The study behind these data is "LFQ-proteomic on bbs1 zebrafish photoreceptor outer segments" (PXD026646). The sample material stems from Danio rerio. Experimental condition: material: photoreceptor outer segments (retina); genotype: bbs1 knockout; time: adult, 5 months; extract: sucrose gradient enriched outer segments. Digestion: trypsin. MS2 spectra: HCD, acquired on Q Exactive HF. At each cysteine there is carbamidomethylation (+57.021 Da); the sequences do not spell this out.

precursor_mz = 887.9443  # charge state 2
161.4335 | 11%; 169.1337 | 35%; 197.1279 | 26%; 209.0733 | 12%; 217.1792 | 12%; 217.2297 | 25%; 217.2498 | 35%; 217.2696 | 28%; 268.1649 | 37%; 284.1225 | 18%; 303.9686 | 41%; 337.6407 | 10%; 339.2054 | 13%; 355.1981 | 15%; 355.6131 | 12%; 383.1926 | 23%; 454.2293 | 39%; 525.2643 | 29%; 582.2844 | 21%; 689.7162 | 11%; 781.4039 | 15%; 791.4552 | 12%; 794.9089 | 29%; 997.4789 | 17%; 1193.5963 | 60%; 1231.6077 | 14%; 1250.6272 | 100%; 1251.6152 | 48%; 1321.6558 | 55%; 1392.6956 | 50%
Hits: {"ADPVAAGPVSEMFNTIR": "secure, 99%"}
Precursor mass error: +1.2 ppm
Bond coverage: 8 of 16
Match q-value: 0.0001
From protein: Hydroxysteroid dehydrogenase-like protein 2 (hsdl2, Q6P5L8)
Annotation:
| m/z | ion |
|---|---|
| 1250.6272 | y11 |
| 1193.5963 | y10 |
| 1321.6558 | y12 |
| 1392.6956 | y13 |
| 454.2293 | b5 |
| 268.1649 | internal-PVA |
| 169.1337 | internal-PV-CO |
| 525.2643 | b6 |
| 794.9089 | y15++ |
| 197.1279 | internal-PV |
| 383.1926 | b4 |
| 582.2844 | b7 |
| 284.1225 | b3 |
| 997.4789 | y8 |
| 781.4039 | y6 |
| 355.1981 | a4 |
| 339.2054 | internal-PVAA |